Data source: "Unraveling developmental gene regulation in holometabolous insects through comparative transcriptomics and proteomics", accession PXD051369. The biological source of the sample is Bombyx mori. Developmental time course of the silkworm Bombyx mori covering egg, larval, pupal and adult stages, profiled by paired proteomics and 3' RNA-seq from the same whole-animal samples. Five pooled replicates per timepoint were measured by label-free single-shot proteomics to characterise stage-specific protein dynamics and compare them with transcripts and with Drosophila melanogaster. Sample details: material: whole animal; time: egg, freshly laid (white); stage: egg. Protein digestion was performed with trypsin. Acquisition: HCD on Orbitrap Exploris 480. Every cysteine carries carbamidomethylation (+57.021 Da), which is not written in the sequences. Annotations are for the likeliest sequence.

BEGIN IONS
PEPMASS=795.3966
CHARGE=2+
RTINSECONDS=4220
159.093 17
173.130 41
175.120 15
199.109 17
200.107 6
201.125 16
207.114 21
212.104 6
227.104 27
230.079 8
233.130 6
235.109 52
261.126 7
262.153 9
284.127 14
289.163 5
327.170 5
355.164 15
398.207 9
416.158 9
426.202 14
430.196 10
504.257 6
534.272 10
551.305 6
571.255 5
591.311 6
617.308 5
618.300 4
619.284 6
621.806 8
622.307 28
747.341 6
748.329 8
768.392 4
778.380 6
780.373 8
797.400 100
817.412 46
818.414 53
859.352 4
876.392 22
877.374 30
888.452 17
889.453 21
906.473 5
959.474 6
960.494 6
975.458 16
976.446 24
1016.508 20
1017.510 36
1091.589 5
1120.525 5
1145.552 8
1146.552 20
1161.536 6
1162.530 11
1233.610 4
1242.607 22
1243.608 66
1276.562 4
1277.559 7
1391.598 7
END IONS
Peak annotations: y(1) at 175.12 | y(2) at 262.15 | y(5) at 591.31 | y(7) at 817.41 | y(8) at 888.45 | y(10) at 1016.51 | y(11) at 1145.55 | y(12) at 1242.61 | y(12)++ at 621.81 | b(2) at 235.11 | a(2) at 207.11 | PEG internal at 284.13 | PEGA internal at 355.16 | PEGAA internal at 426.20
Proposed sequence: YALPEGAAPETVESR (confident)
Formula: C69H108N18O25
Theoretical neutral mass: 1588.7733 Da
Precursor error: +3.4 ppm
Matched intensity: 26%
Cleavages seen: 9 of 14
Neutral mass: 1588.779 Da
Order not shown by the fragments: Y1-A2, G6-A7, P9-E10, T11-E13
Further peaks fit a co-eluting peptide: SINDWVEENTNNR (2+), giving b(2) at 201.13 | y(2) at 289.16 | b(4) at 430.20 | y(4) at 504.26 | y(5) at 618.30 | y(6) at 747.34 | y(7) at 876.39 | y(8) at 975.46 | y(9) at 1161.54 | y(10) at 1276.56